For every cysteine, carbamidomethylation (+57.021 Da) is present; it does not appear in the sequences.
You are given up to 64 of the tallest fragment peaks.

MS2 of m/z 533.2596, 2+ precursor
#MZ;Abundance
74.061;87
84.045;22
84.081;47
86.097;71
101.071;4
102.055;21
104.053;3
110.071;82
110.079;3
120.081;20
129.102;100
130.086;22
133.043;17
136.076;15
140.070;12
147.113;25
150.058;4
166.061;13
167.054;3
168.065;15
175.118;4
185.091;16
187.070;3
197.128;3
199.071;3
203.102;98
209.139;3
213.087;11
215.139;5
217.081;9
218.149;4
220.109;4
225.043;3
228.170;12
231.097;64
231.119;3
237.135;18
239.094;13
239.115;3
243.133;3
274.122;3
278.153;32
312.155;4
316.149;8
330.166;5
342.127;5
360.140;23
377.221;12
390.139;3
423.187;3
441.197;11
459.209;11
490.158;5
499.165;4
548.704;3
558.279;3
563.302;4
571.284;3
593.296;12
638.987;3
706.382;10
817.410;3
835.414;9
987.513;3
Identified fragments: 203.102 a2, 74.061 a1, 86.097 imm. L/I, 231.097 b2, 84.081 imm. K-NH3, 278.153 y2, 360.140 b3, 84.045 imm. E-H2O, 102.055 imm. E, 228.170 internal VK, 593.296 y5, 377.221 y3, 459.209 internal EEIS, 213.087 b2-H2O, 706.382 y6, 217.081 internal SE, 835.414 y7, 316.149 internal SEV, 330.166 internal EIS, 215.139 internal EI-CO, 342.127 b3-H2O, 150.058 y1, 312.155 internal EIS-H2O, 817.410 y7-H2O, 199.071 internal SE-H2O, 243.133 internal EI, 104.053 imm. M
Best candidate: TEEISEVKM, 0.99
Modifications: none | Elemental formula: C44H76N10O18S | Calculated monoisotopic mass: 1064.5060 Da | Share of listed intensity explained: 57% | Bond coverage: 6 of 8 | Protein match: Amyloid-beta precursor protein (APP, P05067) | Protein's organism: Homo sapiens | Measured neutral mass: 1064.505 Da | Peptide ends: one end was not made by the enzyme

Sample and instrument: This one is from Homo sapiens. For digestion, trypsin was used. MS instrument: Q Exactive. Multiply charged fragments may be listed at their singly charged m/z, since the data were charge-deconvoluted.